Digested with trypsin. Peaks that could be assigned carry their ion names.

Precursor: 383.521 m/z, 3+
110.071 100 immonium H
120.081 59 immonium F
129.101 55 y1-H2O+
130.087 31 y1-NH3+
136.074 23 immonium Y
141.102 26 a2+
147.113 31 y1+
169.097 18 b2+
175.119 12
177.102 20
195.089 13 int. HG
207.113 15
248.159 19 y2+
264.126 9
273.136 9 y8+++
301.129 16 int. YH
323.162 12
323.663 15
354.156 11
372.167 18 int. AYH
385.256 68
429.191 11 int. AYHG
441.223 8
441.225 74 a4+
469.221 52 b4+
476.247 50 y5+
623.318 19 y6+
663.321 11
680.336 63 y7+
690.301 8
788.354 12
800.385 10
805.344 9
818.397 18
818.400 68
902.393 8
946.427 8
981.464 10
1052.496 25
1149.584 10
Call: PAYHGFGGNTK (0.99)
Modifications: none | Monoisotopic mass: 1147.5411 Da | Intensity explained: 65% | Backbone bonds with an ion: 7 of 10 | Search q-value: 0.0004 | Measured neutral mass: 1147.541 Da | Order not fixed by the main ion series: P1-A2, G7-N9